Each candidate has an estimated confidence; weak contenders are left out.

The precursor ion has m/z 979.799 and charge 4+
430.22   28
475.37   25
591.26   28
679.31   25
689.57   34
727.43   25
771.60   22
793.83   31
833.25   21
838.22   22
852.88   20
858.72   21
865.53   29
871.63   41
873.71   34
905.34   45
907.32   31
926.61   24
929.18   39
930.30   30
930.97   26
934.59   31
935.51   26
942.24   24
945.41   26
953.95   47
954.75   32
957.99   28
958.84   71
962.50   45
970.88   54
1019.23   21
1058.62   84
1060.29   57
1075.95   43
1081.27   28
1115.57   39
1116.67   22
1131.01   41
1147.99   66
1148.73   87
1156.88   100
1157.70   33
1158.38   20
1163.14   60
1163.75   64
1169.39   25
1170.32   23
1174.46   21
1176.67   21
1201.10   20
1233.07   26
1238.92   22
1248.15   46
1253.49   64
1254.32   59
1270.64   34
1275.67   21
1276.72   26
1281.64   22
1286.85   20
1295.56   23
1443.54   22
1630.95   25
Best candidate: [TMT6plex]-SIPTVNENLENYYLEVN[Deamidated]K[TMT6plex]LEK[TMT6plex]FDVK[TMT6plex] (fair, 70%); else [TMT6plex]-SIPTVNENLENYYLEVNK[TMT6plex]LEK[TMT6plex]FDVK[TMT6plex] selected as M+1 (speculative, 10%)
Precursor neutral mass: 3915.167 Da
Peak identities (top candidate):
| m/z | ion |
|---|---|
| 430.22 | b2 |
| 475.37 | y2 |
| 727.43 | b5 |
| 905.34 | y9 2+ |
| 907.32 | y16 3+ |
| 1019.23 | y11 2+ |
| 1075.95 | y12 2+ |
| 1131.01 | y22 3+ |
| 1163.14 | y23 3+ |
| 1238.92 | y14 2+ |
| 1281.64 | b18-H2O 2+ |
| 1286.85 | y15-H2O 2+ |
| 1295.56 | y15 2+ |

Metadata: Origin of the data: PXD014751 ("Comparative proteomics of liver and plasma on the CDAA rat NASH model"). This one is from Rattus norvegicus. Conditions of this sample: strain: Han Wistar (RjHan:WI); time: 12 weeks on diet; diet: CDAA and CSAA animals mixed in one TMT plex. Proteins were digested with trypsin. Run on Orbitrap Fusion Lumos, fragmented with CID. Fragment masses are of low resolution, good to about 0.5 m/z.